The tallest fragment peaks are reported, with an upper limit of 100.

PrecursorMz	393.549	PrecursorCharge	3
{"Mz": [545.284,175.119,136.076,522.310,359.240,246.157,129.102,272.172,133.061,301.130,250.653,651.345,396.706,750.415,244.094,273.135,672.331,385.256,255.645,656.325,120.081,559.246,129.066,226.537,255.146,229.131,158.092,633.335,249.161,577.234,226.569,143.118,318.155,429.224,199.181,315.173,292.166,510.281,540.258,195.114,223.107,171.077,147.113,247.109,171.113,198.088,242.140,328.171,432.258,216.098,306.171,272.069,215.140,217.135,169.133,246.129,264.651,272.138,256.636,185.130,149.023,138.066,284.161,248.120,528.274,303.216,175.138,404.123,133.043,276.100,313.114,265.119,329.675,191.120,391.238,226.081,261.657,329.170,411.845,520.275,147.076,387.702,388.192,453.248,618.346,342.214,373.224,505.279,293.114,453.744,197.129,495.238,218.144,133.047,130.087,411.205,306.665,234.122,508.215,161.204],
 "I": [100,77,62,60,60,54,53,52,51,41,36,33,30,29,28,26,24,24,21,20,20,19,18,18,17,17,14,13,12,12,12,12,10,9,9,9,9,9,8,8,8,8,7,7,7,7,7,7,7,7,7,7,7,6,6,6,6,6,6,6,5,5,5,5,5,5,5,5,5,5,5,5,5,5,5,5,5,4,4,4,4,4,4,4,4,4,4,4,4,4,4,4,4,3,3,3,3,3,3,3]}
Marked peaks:
175.119,y1+
246.157,y2+
359.240,y3+
522.310,y4+
261.657,y4++
651.345,y5+
750.415,y6+
301.130,b2+
429.224,b3+
264.651,b4++
329.170,b5++
158.092,y1-NH3+
229.131,y2-NH3+
342.214,y3-NH3+
505.279,y4-NH3+
633.335,y5-H2O+
510.281,b4-H2O+
255.645,b4-H2O++
273.135,a2+
391.238,internal YKV
520.275,internal YKVE
136.076,Y immonium
Candidate peptides:
#1 HYKVEYIAR (firm, 99%)
PTMs: none
Elemental formula: C55H83N15O14
Monoisotopic mass: 1177.6244 Da
Cleavages seen: 7 of 8
Taxon: Fervidobacterium changbaicum
Measured neutral mass: 1177.625 Da
Stretches of unproven order: H1-Y2

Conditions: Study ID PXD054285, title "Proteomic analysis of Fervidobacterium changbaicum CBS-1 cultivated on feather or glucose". In terms of species, the sample is from Fervidobacterium changbaicum. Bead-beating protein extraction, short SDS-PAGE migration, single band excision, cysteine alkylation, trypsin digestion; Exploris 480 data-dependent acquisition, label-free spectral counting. Conditions of this sample: strain: CBS-1; genome: CP026721. The digestion used trypsin. The instrument used was Orbitrap Exploris 480.